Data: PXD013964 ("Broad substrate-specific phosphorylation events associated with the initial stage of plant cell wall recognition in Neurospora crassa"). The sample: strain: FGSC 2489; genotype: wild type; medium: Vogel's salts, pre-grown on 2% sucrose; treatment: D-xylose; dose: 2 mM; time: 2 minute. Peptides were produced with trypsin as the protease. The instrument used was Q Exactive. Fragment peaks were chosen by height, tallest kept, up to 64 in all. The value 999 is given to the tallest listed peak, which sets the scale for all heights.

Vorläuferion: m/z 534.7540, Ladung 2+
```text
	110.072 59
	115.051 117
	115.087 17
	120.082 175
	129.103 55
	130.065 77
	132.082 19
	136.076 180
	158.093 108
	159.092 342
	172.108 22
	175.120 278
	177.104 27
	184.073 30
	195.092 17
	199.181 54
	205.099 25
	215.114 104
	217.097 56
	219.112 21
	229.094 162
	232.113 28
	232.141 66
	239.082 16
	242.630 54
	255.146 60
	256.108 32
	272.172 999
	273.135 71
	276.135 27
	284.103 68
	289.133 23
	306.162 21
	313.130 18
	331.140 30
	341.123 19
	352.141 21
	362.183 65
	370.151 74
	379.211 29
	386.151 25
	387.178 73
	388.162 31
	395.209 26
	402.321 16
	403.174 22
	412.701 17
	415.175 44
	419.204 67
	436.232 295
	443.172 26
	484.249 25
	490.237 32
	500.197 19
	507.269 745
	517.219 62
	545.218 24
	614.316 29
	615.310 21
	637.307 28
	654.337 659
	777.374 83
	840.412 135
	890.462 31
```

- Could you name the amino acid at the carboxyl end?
  R, arginine.

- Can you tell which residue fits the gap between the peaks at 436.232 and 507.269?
  The separation is 71.037, consistent with alanine (A) at residue mass 71.037.

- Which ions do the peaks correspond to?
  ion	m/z
b2+	115.051
immonium F	120.082
y1-NH3+	158.093
immonium W	159.092
y1+	175.120
int(GF-CO)	177.104
int(GF)	205.099
y2-NH3+	215.114
int(FA)	219.112
b3+	229.094
y2+	232.141
int(FAG)	276.135
y3-NH3+	362.183
y3+	379.211
a4+	387.178
b4+	415.175
y4-NH3+	419.204
y4+	436.232
y5-NH3+	490.237
y5+	507.269
b5-NH3+	545.218
y6-NH3+	637.307
y6+	654.337
y7+	840.412

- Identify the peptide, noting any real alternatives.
  GGNWFAGFGR 99%

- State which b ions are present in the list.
  b2, b3 and b4.